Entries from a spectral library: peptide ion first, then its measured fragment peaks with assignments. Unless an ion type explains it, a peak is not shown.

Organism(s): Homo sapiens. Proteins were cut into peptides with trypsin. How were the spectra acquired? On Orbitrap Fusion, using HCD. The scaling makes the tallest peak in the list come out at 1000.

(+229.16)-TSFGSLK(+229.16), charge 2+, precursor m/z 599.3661
```
120.080|69 "imm. F"
230.170|1000 "intact tag"
303.222|106 "a1"
331.217|217 "b1"
376.275|339 "y1"
390.255|34 "a2"
418.248|134 "b2"
489.359|106 "y2"
537.321|75 "a3"
565.316|65 "b3"
576.391|67 "y3"
590.359|60 "precursor-18(2+)"
590.850|31 "precursor-17(2+)"
622.339|67 "b4"
633.413|143 "y4"
681.374|40 "a5"
709.370|148 "b5"
780.475|80 "y5"
822.450|103 "b6"
867.514|162 "y6"
```
Match confidence: 0.99

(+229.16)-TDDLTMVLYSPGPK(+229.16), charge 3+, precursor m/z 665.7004
```
136.075|416 "imm. Y"
230.170|1000 "intact tag"
237.168|123 "y2(2+)"
314.204|137 "y4(2+)"
376.275|769 "y1"
473.327|357 "y2"
530.348|380 "y3"
627.402|621 "y4"
714.431|151 "y5"
757.388|336 "b5-18"
775.397|492 "b5"
888.437|114 "b6-18"
906.441|532 "b6"
977.508|83 "a7"
1005.514|422 "b7"
1118.602|100 "b8"
```
Match confidence: 0.99